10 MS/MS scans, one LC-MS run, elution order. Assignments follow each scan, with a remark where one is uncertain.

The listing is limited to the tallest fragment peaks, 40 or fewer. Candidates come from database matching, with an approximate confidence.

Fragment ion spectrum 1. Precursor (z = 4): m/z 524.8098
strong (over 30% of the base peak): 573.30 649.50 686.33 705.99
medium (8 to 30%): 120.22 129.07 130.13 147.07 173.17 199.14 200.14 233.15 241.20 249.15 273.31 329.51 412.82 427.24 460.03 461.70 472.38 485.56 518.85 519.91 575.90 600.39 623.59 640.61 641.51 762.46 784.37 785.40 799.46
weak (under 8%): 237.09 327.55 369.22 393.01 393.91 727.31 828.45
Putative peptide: M[+15.9949]IKAILIFNNHGKPRLSK, probability 0.99
Modified residues: oxidation on M1
Theoretical neutral mass: 2095.2088 Da
Protein match: AP-3 complex subunit sigma-1 (Ap3s1, Q9DCR2)
Precursor neutral mass: 2095.210 Da
Marked peaks:
- 147.07: y1
- 600.39: y5
- 785.40: y7
- 461.70: y8²⁺
- 518.85: y9²⁺
- 575.90: y10²⁺
- 649.50: y11²⁺
- 705.99: y12²⁺
- 762.46: y13²⁺
- 573.30: b5
- 686.33: b6
- 799.46: b7
- 129.07: y1-H2O
- 233.15: a2

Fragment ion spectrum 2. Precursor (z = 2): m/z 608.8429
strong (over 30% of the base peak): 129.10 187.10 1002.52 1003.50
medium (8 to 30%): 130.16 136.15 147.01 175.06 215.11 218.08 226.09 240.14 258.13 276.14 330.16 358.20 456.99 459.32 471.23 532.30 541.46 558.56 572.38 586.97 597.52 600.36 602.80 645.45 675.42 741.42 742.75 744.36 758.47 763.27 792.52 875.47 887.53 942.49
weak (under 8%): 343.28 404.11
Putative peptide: TLDEILQEKK, probability 0.99
Modified residues: none
Theoretical neutral mass: 1215.6711 Da
Precursor neutral mass: 1215.671 Da
Marked peaks:
- 147.01: y1
- 404.11: y3
- 532.30: y4
- 645.45: y5
- 758.47: y6
- 887.53: y7
- 1002.52: y8
- 558.56: y9²⁺
- 215.11: b2
- 330.16: b3
- 459.32: b4
- 572.38: b5
- 343.28: b6²⁺
- 942.49: b8
- 129.10: y1-H2O
- 258.13: y2-NH3
- 741.42: y6-NH3
- 187.10: a2
- 1003.50: y8+i

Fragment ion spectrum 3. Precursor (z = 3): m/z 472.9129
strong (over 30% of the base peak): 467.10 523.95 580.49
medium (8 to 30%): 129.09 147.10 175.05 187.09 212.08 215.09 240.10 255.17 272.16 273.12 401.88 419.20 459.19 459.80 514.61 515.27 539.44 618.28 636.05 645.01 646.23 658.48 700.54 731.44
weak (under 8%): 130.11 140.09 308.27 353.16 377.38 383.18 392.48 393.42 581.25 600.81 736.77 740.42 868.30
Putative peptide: QELEDRNIFPR, probability 0.99
Modified residues: none
Theoretical neutral mass: 1415.7157 Da
Protein match: Phosphatase and actin regulator 3 (Phactr3, Q8BYK5)
Precursor neutral mass: 1415.717 Da
Marked peaks:
- 175.05: y1
- 272.16: y2
- 419.20: y3
- 401.88: y6²⁺
- 459.19: y7²⁺
- 523.95: y8²⁺
- 580.49: y9²⁺
- 645.01: y10²⁺
- 308.27: b5²⁺
- 255.17: y2-NH3
- 240.10: b2-H2O
- 353.16: b3-H2O
- 868.30: b7-NH3
- 467.10: prec-H2O³⁺

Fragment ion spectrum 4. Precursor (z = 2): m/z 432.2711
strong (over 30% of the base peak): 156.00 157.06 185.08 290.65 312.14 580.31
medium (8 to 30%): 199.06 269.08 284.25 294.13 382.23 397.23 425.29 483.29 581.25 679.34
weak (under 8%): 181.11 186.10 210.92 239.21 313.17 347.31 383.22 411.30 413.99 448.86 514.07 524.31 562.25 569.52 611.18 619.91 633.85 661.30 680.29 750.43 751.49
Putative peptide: LAVFKSAK, probability 0.85
Modified residues: none
Theoretical neutral mass: 862.5276 Da
Protein match: HCLS1-binding protein 3 (Hs1bp3, Q3TC93)
Precursor neutral mass: 862.528 Da
Marked peaks:
- 580.31: y5
- 290.65: y5²⁺
- 679.34: y6
- 750.43: y7
- 185.08: b2
- 284.25: b3
- 562.25: y5-H2O
- 661.30: y6-H2O
- 581.25: y5+i
- 680.29: y6+i
- 751.49: y7+i

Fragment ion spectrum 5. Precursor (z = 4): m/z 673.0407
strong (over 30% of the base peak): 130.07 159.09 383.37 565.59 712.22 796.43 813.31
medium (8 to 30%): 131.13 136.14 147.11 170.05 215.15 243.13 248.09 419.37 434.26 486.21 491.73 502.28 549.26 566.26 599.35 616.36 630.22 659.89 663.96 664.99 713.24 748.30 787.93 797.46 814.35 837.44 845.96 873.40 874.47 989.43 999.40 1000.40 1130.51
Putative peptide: EEGGENRDQAQEDAQEIADTPSGDK, probability 0.60
Precursor neutral mass: 2688.134 Da
Marked peaks:
- 147.11: y1
- 502.28: b5
- 486.21: y5-NH3
- 130.07: b2²⁺ or y1-NH3
- 616.36: y12²⁺ or b6

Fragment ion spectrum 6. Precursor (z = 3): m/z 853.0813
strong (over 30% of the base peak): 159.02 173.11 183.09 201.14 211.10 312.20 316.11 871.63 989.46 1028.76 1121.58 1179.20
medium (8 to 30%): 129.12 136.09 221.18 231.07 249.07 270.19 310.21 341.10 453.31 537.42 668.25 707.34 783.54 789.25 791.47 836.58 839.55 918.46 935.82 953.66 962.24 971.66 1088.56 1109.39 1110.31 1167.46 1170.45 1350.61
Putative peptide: SLDWNAEYEVYVVAENQQGKSK, probability 0.99
Modified residues: none
Theoretical neutral mass: 2556.2132 Da
Protein match: Neural cell adhesion molecule 1 (Ncam1, P13595)
Precursor neutral mass: 2556.222 Da
Marked peaks:
- 789.25: y7
- 918.46: y8
- 989.46: y9
- 1088.56: y10
- 1350.61: y12
- 871.63: y15²⁺
- 935.82: y16²⁺
- 971.66: y17²⁺
- 1028.76: y18²⁺
- 1121.58: y19²⁺
- 1179.20: y20²⁺
- 201.14: b2
- 316.11: b3
- 129.12: y1-H2O
- 183.09: b2-H2O
- 173.11: a2
- 136.09: imm Y
- 159.02: imm W

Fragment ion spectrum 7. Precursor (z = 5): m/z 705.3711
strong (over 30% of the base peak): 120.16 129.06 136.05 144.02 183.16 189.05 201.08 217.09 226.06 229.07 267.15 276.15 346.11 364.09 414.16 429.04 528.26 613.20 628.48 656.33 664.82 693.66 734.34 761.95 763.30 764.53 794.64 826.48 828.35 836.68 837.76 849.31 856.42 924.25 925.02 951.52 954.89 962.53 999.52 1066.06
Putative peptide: DTFFQNPQYVFEVKKPEDEVLISIQQRPK, probability 0.90
Modified residues: none
Theoretical neutral mass: 3521.8195 Da
Protein match: Calpain-5 (Capn5, O08688)
Precursor neutral mass: 3521.819 Da
Marked peaks:
- 528.26: y4
- 656.33: y5
- 856.42: y7
- 826.48: y14²⁺
- 954.89: y16²⁺
- 761.95: y19³⁺
- 849.31: y21³⁺
- 924.25: y23³⁺
- 217.09: b2
- 364.09: b3
- 129.06: y1-H2O
- 226.06: y2-H2O
- 189.05: a2
- 120.16: imm F
- 136.05: imm Y

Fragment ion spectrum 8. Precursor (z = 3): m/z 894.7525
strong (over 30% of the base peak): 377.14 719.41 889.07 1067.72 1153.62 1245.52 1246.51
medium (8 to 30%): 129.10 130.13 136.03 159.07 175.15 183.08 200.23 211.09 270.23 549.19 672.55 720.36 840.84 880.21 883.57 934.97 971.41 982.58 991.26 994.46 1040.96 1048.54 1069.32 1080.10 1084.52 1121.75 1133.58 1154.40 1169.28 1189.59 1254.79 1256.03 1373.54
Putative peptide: [+42.0106]-SAQAQMRAMLDQLMGTSRDGDTTR, probability 0.90
Modified residues: acetylation on the N-terminus
Theoretical neutral mass: 2681.2320 Da
Protein match: Putative RNA-binding protein Luc7-like 2 (Luc7l2, Q7TNC4)
Precursor neutral mass: 2681.236 Da
Marked peaks:
- 175.15: y1
- 377.14: y3
- 549.19: y5
- 719.41: y13²⁺
- 130.13: b1
- 1245.52: b11
- 1373.54: b12
- 1067.72: b19²⁺
- 1153.62: b21²⁺
- 1254.79: b23²⁺
- 183.08: b2-H2O
- 1246.51: b11+i

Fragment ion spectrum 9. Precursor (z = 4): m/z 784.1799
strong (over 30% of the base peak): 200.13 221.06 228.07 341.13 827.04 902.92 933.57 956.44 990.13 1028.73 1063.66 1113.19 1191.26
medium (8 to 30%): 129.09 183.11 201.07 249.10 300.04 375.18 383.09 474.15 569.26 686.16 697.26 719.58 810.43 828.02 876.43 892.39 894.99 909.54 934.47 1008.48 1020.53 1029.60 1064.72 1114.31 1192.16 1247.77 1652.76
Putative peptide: NLISPDLGVVFLNVPENLKDPEPNIKMK, probability 0.90
Modified residues: none
Theoretical neutral mass: 3132.6893 Da
Protein match: Microtubule-associated protein 1B (Map1b, P14873)
Precursor neutral mass: 3132.690 Da
Marked peaks:
- 956.44: y8
- 1652.76: y14
- 827.04: y14²⁺
- 876.43: y15²⁺
- 933.57: y16²⁺
- 990.13: y17²⁺
- 1063.66: y18²⁺
- 1113.19: y19²⁺
- 1191.26: y21²⁺
- 1247.77: y22²⁺
- 228.07: b2
- 341.13: b3
- 810.43: b8
- 909.54: b9
- 1008.48: b10
- 129.09: y1-H2O
- 892.39: b9-NH3
- 200.13: a2
- 902.92: y24³⁺ or b17-H2O²⁺

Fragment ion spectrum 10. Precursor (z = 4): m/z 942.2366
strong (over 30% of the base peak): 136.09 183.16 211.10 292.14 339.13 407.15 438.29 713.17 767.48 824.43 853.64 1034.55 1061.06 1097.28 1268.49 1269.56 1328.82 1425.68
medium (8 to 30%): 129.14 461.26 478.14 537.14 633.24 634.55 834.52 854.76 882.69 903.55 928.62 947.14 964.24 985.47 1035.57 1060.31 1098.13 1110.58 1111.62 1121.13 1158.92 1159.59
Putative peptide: YQDAPGVEHIPVVQIDLSVPLKVPGMPM[+15.9949]SDQYVK, probability 0.50 / YQDAPGVEHIPVVQIDLSVPLKVPGM[+15.9949]PMSDQYVK, probability 0.40
Protein match: AP-3 complex subunit delta-1 (Ap3d1, O54774)
Precursor neutral mass: 3764.917 Da
Marked peaks (best match):
- 537.14: y4
- 1268.49: y11
- 853.64: y15²⁺
- 1060.31: y19²⁺
- 1328.82: y24²⁺
- 1097.28: y30³⁺
- 1158.92: y32³⁺
- 292.14: b2
- 407.15: b3
- 478.14: b4
- 1110.58: b10
- 767.48: b14²⁺
- 824.43: b15²⁺
- 928.62: b26³⁺
- 129.14: y1-H2O
- 461.26: b4-NH3
- 136.09: imm Y
- 1269.56: y11+i

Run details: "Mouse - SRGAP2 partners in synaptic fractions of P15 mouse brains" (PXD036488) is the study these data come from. The sample was obtained from Mus musculus. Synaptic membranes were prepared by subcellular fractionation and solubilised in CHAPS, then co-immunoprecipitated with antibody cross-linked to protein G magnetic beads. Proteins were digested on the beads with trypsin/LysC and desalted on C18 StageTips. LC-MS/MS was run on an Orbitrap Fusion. Recorded for this sample: strain: Swiss; material: brain synaptic membrane fraction; time: postnatal day 15; extract: co-immunoprecipitation, on-bead tryptic digest. Peptides were generated by digestion with trypsin. Instrument used: Orbitrap Fusion. Fragmentation used: HCD. The fragment scans are low resolution (about ±0.5 m/z).